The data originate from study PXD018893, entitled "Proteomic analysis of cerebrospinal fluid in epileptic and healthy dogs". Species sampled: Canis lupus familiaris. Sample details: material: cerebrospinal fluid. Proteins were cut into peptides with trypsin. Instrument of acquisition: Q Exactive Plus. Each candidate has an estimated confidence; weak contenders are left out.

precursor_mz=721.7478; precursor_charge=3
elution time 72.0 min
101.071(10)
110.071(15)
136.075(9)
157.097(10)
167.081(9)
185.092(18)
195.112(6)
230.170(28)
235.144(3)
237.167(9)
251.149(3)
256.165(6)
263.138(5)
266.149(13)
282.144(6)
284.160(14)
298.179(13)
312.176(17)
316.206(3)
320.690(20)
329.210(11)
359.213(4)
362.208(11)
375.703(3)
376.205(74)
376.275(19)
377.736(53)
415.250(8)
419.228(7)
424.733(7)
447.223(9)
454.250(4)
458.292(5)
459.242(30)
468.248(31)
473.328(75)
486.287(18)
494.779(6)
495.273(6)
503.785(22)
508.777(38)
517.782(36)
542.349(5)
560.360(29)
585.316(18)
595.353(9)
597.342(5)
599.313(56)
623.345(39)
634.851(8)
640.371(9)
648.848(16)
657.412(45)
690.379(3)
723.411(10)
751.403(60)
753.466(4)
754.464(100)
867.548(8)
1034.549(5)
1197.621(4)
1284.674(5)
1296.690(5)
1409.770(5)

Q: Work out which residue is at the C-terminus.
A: Lysine, written K.

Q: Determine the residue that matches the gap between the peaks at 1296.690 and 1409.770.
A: The separation is 113.080, consistent with leucine or isoleucine (L/I) at residue mass 113.084.

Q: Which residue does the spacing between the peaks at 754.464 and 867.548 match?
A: Gap 113.084: leucine or isoleucine (L/I), residue mass 113.084.

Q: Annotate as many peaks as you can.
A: 376.28: y1, 473.33: y2, 237.17: y2++, 560.36: y3, 657.41: y4, 329.21: y4++, 754.46: y5, 377.74: y5++, 867.55: y6, 415.25: b2, 486.29: b3, 623.35: b4, 312.18: b4++, 751.40: b5, 376.21: b5++, 424.73: b6++, 468.25: b7++, 1034.55: b8, 517.78: b8++, 1197.62: b9, 599.31: b9++, 1296.69: b10, 648.85: b10++, 1409.77: b11, 542.35: y3-H2O, 459.24: b7-H2O++, 508.78: b8-H2O++, 458.29: a3, 595.35: a4, 723.41: a5, 157.10: int. PS-CO, 167.08: int. PS-H2O, 185.09: int. PS, 195.11: int. PP, 235.14: int. VY-CO, 263.14: int. VY, 266.15: int. PSV-H2O, 282.14: int. PPS, 284.16: int. PSV, 362.21: int. VYV, 447.22: int. PSVY, 101.07: imm(Q), 110.07: imm(H), 136.08: imm(Y), 230.17: cleaved tag

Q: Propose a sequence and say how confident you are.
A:
#1 (tmt)-GQAHQPSVYVLPPSPK(tmt) [99%]

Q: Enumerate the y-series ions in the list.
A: y1, y2, y3, y4, y5 and y6.

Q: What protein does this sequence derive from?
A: Ig-like domain-containing protein (A0A8C0M3A1), residues 424 to 439 (not unique: other genes encoding it, 3).